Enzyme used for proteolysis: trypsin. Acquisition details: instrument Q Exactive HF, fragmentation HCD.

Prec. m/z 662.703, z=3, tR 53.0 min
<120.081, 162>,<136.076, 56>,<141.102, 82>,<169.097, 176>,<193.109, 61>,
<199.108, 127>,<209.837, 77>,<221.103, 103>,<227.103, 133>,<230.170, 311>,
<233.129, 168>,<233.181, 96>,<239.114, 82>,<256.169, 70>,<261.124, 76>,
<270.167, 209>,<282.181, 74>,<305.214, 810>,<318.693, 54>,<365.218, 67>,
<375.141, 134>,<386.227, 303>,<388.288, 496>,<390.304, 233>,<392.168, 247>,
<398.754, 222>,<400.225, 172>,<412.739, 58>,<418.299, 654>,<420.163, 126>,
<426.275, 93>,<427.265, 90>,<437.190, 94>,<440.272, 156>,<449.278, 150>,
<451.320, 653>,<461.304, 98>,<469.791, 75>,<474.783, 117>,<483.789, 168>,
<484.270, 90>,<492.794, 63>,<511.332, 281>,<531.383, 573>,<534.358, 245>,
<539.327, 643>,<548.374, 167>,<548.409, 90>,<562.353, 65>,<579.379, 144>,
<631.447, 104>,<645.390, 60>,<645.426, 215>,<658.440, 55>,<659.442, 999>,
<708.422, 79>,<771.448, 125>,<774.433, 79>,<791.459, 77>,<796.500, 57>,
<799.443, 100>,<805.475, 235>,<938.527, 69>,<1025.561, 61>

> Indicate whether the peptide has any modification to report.
The answer is yes: a TMTpro tag on the N-terminus, oxidation on M10 and a TMTpro tag on K11.

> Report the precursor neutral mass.
First m/z − 1.00728, then × 3: 1985.087 Da.

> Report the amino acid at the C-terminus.
The residue is lysine (K).

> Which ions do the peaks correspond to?
y1 (451.320), b1 (418.299), b2 (531.383), b3 (659.442), b4 (796.500), b4++ (398.754), b5++ (449.278), b6++ (492.794), y2-CH4SO (534.358), y4-CH4SO (791.459), y5-CH4SO (938.527), y6-CH4SO (1025.561), b5-H2O++ (440.272), b6-H2O++ (483.789), a1 (390.304), a3 (631.447), immonium F (120.081), tag ion (305.214)

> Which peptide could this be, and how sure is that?
(+304.21)-IIQHTSFQEM(+15.99)K(+304.21)
Reliability: confident, 98%
Runners-up: nothing close

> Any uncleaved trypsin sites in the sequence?
No missed cleavages.

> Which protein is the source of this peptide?
Sulfotransferase 1E1 (Sult1e1, P52844), residues 223 to 233; it is shared, with other genes numbering 1.

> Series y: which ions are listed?
y1.